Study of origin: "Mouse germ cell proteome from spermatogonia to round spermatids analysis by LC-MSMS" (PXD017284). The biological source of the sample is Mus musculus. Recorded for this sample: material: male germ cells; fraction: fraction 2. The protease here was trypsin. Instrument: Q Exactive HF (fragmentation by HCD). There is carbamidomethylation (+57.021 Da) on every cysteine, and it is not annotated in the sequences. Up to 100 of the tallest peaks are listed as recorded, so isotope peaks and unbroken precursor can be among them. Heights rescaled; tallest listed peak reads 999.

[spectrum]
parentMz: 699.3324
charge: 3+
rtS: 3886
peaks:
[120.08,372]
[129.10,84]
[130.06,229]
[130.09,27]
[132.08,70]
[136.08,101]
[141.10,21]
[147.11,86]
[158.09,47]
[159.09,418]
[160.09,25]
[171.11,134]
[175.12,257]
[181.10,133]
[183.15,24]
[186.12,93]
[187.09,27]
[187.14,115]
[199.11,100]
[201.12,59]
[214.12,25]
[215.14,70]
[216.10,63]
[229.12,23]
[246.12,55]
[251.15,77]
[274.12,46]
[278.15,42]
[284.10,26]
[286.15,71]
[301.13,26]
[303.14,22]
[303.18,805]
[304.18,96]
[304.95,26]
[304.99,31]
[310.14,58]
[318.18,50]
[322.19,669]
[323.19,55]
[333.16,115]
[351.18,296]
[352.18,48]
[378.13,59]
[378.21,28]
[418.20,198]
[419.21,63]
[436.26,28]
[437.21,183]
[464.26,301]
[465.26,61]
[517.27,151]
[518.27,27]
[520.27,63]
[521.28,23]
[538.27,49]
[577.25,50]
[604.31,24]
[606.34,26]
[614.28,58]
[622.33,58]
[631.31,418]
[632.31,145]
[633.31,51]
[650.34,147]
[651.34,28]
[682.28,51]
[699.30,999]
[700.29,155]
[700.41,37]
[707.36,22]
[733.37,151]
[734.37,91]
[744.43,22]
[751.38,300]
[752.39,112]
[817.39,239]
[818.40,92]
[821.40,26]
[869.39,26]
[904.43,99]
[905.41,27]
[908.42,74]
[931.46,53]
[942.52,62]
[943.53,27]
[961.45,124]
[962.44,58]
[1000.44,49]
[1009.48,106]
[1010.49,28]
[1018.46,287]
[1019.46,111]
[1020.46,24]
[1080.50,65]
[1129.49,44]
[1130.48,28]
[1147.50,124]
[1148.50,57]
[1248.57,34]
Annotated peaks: 175.12 is y1 +R; 303.18 is y2 +Q; 418.20 is y3 +D; 517.27 is y4 +V; 631.31 is y5 +N; 817.39 is y6 +W; 904.43 is y7 +S; 961.45 is y8 +G; 1018.46 is y9 +G; 1147.50 is y10 +E; 214.12 is b2 +NV; 351.18 is b3 +H; 464.26 is b4 +L; 650.34 is b5 +W; 751.38 is b6 +T; 158.09 is y1-NH3; 286.15 is y2-NH3; 614.28 is y5-NH3; 1129.49 is y10-H2O; 333.16 is b3-H2O; 733.37 is b6-H2O; 186.12 is a2; 436.26 is a4; 171.11 is TP-CO internal; 181.10 is TP-H2O internal; 199.11 is TP internal; 246.12 is SW-CO internal; 251.15 is HL internal; 274.12 is SW internal; 301.13 is WN internal; 159.09 is imm W; 160.09 is imm W M+1; 304.18 is y2 M+1; 352.18 is b3 M+1; 419.21 is y3 M+1; 632.31 is y5 M+1; 633.31 is y5 M+2; 651.34 is b5 M+1; 734.37 is b6-H2O M+1; 752.39 is b6 M+1; 818.40 is y6 M+1; 1019.46 is y9 M+1; 1020.46 is y9 M+2; 1130.48 is y10-H2O M+1; 1148.50 is y10 M+1
Putative peptide: NVHLWTPTEGGSWNVDQR
Confidence: very high
Modified residues: none
Elemental formula: C92H134N28O29
Share of listed intensity explained: 56%
Backbone bonds with an ion: 15 of 17
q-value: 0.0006
Precursor neutral mass: 2094.975 Da